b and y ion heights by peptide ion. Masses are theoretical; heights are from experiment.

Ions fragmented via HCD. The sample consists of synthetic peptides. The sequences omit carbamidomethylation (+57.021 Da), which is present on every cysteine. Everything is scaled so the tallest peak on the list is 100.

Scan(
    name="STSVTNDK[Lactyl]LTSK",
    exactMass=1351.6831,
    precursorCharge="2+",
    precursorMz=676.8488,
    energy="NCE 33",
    productMz=[1164.611, 1077.579, 978.510, 877.463, 763.420, 648.393, 539.293, 489.759, 476.235, 448.277, 439.235, 375.187, 335.193, 276.119, 234.145, 189.087, 147.113],
    h=[36, 19, 100, 37, 19, 15, 1, 5, 2, 13, 1, 2, 23, 7, 12, 20, 8],
    annotation=["y10+", "y9+", "y8+", "y7+", "y6+", "y5+", "y9++", "y8++", "b5+", "y4+", "y7++", "b4+", "y3+", "b3+", "y2+", "b2+", "y1+"]
)

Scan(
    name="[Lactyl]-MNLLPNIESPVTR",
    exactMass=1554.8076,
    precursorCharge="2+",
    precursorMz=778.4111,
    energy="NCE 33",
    productMz=[1352.753, 1238.710, 1125.626, 1012.542, 915.489, 801.446, 688.362, 563.317, 559.320, 506.775, 472.288, 276.167, 175.119],
    h=[1, 1, 14, 100, 3, 2, 5, 1, 8, 5, 3, 1, 4],
    annotation=["y12+", "y11+", "y10+", "y9+", "y8+", "y7+", "y6+", "y10++", "y5+", "y9++", "y4+", "y2+", "y1+"]
)

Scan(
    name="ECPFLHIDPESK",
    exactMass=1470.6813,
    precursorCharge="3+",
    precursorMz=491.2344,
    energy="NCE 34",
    productMz=[1085.563, 938.494, 825.410, 688.351, 591.811, 575.267, 543.285, 460.240, 413.209, 290.081, 234.145, 147.113],
    h=[7, 23, 24, 16, 15, 20, 8, 100, 20, 11, 68, 33],
    annotation=["y9+", "y8+", "y7+", "y6+", "y10++", "y5+", "y9++", "y4+", "y7++", "b2+", "y2+", "y1+"]
)